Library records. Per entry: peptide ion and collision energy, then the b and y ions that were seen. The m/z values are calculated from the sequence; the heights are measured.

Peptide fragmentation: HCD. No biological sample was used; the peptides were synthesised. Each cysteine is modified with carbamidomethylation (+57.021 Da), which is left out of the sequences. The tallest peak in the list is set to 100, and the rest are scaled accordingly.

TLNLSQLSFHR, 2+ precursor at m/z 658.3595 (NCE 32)
moz: 874.453, ab: 100, ion: y7
moz: 1101.580, ab: 50, ion: y9
moz: 329.182, ab: 47, ion: b3
moz: 215.139, ab: 38, ion: b2
moz: 546.278, ab: 33, ion: y4
moz: 787.421, ab: 32, ion: y6
moz: 987.537, ab: 30, ion: y8
moz: 659.362, ab: 29, ion: y5
moz: 175.119, ab: 24, ion: y1
moz: 551.294, ab: 19, ion: y9++
moz: 459.246, ab: 13, ion: y3
moz: 312.178, ab: 12, ion: y2
moz: 442.266, ab: 8, ion: b4
moz: 494.272, ab: 6, ion: y8++
moz: 330.185, ab: 5, ion: y5++
moz: 607.836, ab: 5, ion: y10++
moz: 437.730, ab: 5, ion: y7++
moz: 529.298, ab: 3, ion: b5
moz: 657.357, ab: 2, ion: b6
moz: 1141.600, ab: 1, ion: b10
moz: 394.214, ab: 1, ion: y6++

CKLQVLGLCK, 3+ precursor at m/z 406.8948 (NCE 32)
moz: 147.113, ab: 100, ion: y1
moz: 307.143, ab: 32, ion: y2
moz: 477.249, ab: 29, ion: y4
moz: 590.333, ab: 12, ion: y5
moz: 530.276, ab: 10, ion: b4
moz: 289.133, ab: 10, ion: b2
moz: 629.344, ab: 6, ion: b5
moz: 402.217, ab: 6, ion: b3
moz: 420.228, ab: 4, ion: y3
moz: 315.176, ab: 3, ion: b5++
moz: 689.401, ab: 2, ion: y6
moz: 265.641, ab: 1, ion: b4++
moz: 295.670, ab: 1, ion: y5++

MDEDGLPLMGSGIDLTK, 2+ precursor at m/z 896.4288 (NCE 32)
moz: 1131.608, ab: 100, ion: y11
moz: 790.430, ab: 20, ion: y8
moz: 921.471, ab: 17, ion: y9
moz: 247.075, ab: 11, ion: b2
moz: 476.271, ab: 8, ion: y4
moz: 646.377, ab: 6, ion: y6
moz: 548.166, ab: 6, ion: b5
moz: 1034.555, ab: 5, ion: y10
moz: 376.117, ab: 5, ion: b3
moz: 733.409, ab: 5, ion: y7
moz: 491.144, ab: 5, ion: b4
moz: 248.160, ab: 4, ion: y2
moz: 566.308, ab: 4, ion: y11++
moz: 361.245, ab: 4, ion: y3
moz: 1301.713, ab: 4, ion: y13
moz: 661.250, ab: 4, ion: b6
moz: 1244.692, ab: 2, ion: y12
moz: 1416.740, ab: 2, ion: y14
moz: 589.356, ab: 2, ion: y5
moz: 147.113, ab: 2, ion: y1
moz: 871.387, ab: 1, ion: b8
moz: 1545.783, ab: 1, ion: y15
moz: 758.303, ab: 1, ion: b7
moz: 622.850, ab: 1, ion: y12++
moz: 1002.427, ab: 1, ion: b9

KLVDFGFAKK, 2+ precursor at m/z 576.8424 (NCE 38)
moz: 911.499, ab: 100, ion: y8
moz: 697.403, ab: 88, ion: y6
moz: 812.430, ab: 72, ion: y7
moz: 275.208, ab: 68, ion: y2
moz: 147.113, ab: 65, ion: y1
moz: 1024.583, ab: 57, ion: y9
moz: 346.245, ab: 51, ion: y3
moz: 550.335, ab: 40, ion: y5
moz: 242.186, ab: 26, ion: b2
moz: 493.313, ab: 24, ion: y4
moz: 341.255, ab: 20, ion: b3
moz: 456.282, ab: 16, ion: b4
moz: 878.477, ab: 12, ion: b8
moz: 660.372, ab: 11, ion: b6
moz: 807.440, ab: 11, ion: b7
moz: 1006.572, ab: 6, ion: b9
moz: 603.350, ab: 6, ion: b5
moz: 404.224, ab: 3, ion: b7++

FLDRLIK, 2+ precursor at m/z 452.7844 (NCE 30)
moz: 644.409, ab: 100, ion: y5
moz: 758.456, ab: 69, ion: b6
moz: 757.493, ab: 60, ion: y6
moz: 645.372, ab: 59, ion: b5
moz: 147.113, ab: 49, ion: y1
moz: 532.288, ab: 28, ion: b4
moz: 529.382, ab: 17, ion: y4
moz: 379.250, ab: 14, ion: y6++
moz: 261.160, ab: 11, ion: b2
moz: 260.197, ab: 9, ion: y2
moz: 323.190, ab: 5, ion: b5++
moz: 376.187, ab: 4, ion: b3
moz: 266.648, ab: 3, ion: b4++
moz: 373.281, ab: 2, ion: y3
moz: 265.195, ab: 2, ion: y4++
moz: 322.708, ab: 2, ion: y5++

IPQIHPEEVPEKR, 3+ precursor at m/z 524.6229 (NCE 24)
moz: 729.889, ab: 100, ion: y12++
moz: 492.261, ab: 22, ion: y8++
moz: 681.362, ab: 18, ion: y11++
moz: 529.309, ab: 10, ion: y4
moz: 303.214, ab: 7, ion: y2
moz: 589.346, ab: 7, ion: b5
moz: 175.119, ab: 6, ion: y1
moz: 617.333, ab: 6, ion: y10++
moz: 314.692, ab: 5, ion: y5++
moz: 211.144, ab: 5, ion: b2
moz: 983.516, ab: 5, ion: y8
moz: 472.745, ab: 4, ion: b8++
moz: 635.327, ab: 4, ion: b11++
moz: 522.280, ab: 3, ion: b9++
moz: 408.224, ab: 3, ion: b7++
moz: 560.791, ab: 3, ion: y9++
moz: 339.203, ab: 3, ion: b3
moz: 757.420, ab: 2, ion: y6
moz: 265.158, ab: 2, ion: y4++
moz: 1043.552, ab: 2, ion: b9

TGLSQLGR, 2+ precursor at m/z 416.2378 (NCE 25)
moz: 560.315, ab: 100, ion: y5
moz: 673.399, ab: 26, ion: y6
moz: 159.076, ab: 21, ion: b2
moz: 473.283, ab: 21, ion: y4
moz: 730.421, ab: 20, ion: y7
moz: 345.224, ab: 15, ion: y3
moz: 272.160, ab: 12, ion: b3
moz: 232.140, ab: 11, ion: y2
moz: 337.203, ab: 10, ion: y6++
moz: 359.193, ab: 3, ion: b4
moz: 280.661, ab: 2, ion: y5++
moz: 175.119, ab: 2, ion: y1
moz: 365.714, ab: 1, ion: y7++
moz: 237.145, ab: 1, ion: y4++
moz: 487.251, ab: 1, ion: b5
moz: 600.335, ab: 1, ion: b6

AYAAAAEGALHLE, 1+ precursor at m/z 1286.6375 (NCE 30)
moz: 398.203, ab: 100, ion: y3
moz: 776.357, ab: 51, ion: b9
moz: 639.346, ab: 36, ion: y6
moz: 448.219, ab: 32, ion: b5
moz: 511.287, ab: 28, ion: y4
moz: 705.320, ab: 26, ion: b8
moz: 1026.500, ab: 21, ion: b11
moz: 519.256, ab: 19, ion: b6
moz: 306.145, ab: 18, ion: b3
moz: 377.182, ab: 16, ion: b4
moz: 839.426, ab: 12, ion: y8

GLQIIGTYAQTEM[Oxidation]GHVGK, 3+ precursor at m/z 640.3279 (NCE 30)
moz: 299.171, ab: 100, ion: b3
moz: 697.822, ab: 62, ion: y13++
moz: 754.364, ab: 57, ion: y14++
moz: 171.113, ab: 46, ion: b2
moz: 204.134, ab: 41, ion: y2
moz: 412.255, ab: 37, ion: b4
moz: 874.409, ab: 34, ion: y8
moz: 1073.504, ab: 29, ion: y10
moz: 810.906, ab: 22, ion: y15++
moz: 1002.467, ab: 22, ion: y9
moz: 618.788, ab: 19, ion: y11++
moz: 303.203, ab: 16, ion: y3
moz: 644.318, ab: 15, ion: y6
moz: 773.361, ab: 14, ion: y7
moz: 537.256, ab: 12, ion: y10++
moz: 497.283, ab: 12, ion: y5
moz: 669.311, ab: 11, ion: y12++
moz: 147.113, ab: 11, ion: y1
moz: 1236.568, ab: 9, ion: y11
moz: 1394.637, ab: 9, ion: y13
moz: 440.262, ab: 6, ion: y4
moz: 525.340, ab: 3, ion: b5
moz: 501.737, ab: 3, ion: y9++
moz: 874.935, ab: 2, ion: y16++
moz: 437.708, ab: 2, ion: y8++